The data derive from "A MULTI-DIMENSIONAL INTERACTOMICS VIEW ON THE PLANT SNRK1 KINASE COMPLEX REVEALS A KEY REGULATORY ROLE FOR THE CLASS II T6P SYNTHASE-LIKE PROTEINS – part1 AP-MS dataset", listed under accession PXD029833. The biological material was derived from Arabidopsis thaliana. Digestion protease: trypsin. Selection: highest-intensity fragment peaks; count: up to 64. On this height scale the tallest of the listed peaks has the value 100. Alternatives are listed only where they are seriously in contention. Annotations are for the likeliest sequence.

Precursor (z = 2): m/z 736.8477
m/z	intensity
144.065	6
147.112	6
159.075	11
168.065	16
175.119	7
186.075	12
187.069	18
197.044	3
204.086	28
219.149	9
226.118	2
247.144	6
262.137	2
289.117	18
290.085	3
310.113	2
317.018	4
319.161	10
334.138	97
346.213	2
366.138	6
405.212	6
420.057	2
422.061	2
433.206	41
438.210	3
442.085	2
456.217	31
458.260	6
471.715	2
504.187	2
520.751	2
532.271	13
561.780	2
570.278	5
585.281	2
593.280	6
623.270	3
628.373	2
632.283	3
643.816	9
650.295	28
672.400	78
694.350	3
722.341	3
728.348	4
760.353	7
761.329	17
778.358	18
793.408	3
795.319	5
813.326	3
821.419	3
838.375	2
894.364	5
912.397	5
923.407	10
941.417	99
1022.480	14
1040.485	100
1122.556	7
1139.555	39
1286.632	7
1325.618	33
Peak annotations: 147.112 is y1, 262.137 is y2, 319.161 is y3, 456.217 is y4, 593.280 is y5, 650.295 is y6, 778.358 is y7, 941.417 is y8, 1040.485 is y9, 520.751 is y9++, 1139.555 is y10, 570.278 is y10++, 1286.632 is y11, 643.816 is y11++, 187.069 is b2, 334.138 is b3, 433.206 is b4, 532.271 is b5, 438.210 is y4-H2O, 632.283 is y6-H2O, 760.353 is y7-H2O, 761.329 is y7-NH3, 923.407 is y8-H2O, 1022.480 is y9-H2O, 159.075 is a2, 405.212 is a4, 219.149 is int(FV-CO), 247.144 is int(FV), 310.113 is int(HGD), 346.213 is int(FVV)
Interpretation: DAFVVYQGHHGDK
Reliability: 99%
Modifications: none
Formula: C66H93N19O20
Calculated mass: 1471.6844 Da
Precursor mass error: -2.4 ppm
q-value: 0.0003
Measured neutral mass: 1471.681 Da
Residues the ladder does not order: D1-A2